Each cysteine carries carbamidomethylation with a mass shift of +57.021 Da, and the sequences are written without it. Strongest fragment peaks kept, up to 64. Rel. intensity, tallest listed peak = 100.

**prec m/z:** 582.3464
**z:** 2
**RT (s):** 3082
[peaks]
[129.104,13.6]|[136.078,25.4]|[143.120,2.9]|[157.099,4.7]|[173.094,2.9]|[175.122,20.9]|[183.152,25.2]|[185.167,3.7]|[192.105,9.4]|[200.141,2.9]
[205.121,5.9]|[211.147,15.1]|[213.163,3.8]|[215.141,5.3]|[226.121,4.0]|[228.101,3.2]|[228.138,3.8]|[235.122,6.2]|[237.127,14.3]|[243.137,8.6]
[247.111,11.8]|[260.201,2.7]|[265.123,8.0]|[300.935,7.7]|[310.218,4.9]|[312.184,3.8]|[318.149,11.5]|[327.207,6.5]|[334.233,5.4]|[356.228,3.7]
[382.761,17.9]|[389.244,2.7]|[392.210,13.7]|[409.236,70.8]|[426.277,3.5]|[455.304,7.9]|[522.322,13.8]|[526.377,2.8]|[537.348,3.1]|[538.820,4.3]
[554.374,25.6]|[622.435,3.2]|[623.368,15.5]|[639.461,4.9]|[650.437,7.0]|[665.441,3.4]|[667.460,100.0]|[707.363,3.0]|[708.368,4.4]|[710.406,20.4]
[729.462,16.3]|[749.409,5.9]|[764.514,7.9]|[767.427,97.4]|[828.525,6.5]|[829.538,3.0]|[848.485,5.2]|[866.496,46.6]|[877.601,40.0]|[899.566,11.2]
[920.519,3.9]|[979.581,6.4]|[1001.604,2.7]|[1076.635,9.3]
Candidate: YTAVGGIIELK (prob. 0.90)
Modifications: none
Elemental formula: C54H90N12O16
Calculated mass: 1162.6598 Da
Error: +15.9 ppm
Explained intensity: 15%
Cleavages seen: 5 of 10
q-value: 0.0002
Source protein: Aminotransferase (aspB, A0A1D2K806)
Organism: Brochothrix thermosphacta
Precursor neutral mass: 1162.678 Da
Fragment ions: y1-H2O+ 129.104; immonium Y 136.078; a2+ 237.127; b2-H2O+ 247.111; y2+ 260.201; b2+ 265.123; b3-H2O+ 318.149; y7-H2O++ 356.228; y3+ 389.244; y7+ 729.462; y8+ 828.525; y9+ 899.566
Looks chimeric with: KNLVVLPIVGSTIPHR, charge 3, m/z 581.70; its peaks: y1+ 175.122; y2+ 312.184; y3+ 409.236; b4+ 455.304; y4+ 522.322; b5+ 554.374; y5+ 623.368; b6+ 667.460; y6+ 710.406; b7+ 764.514; y7+ 767.427; y8+ 866.496; b8+ 877.601; y9+ 979.581; y10+ 1076.635

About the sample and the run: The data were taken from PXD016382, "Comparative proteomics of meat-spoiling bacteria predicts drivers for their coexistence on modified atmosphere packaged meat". Peptides were produced with trypsin as the protease. The instrument in this experiment was Q Exactive HF-X; ions were fragmented by HCD.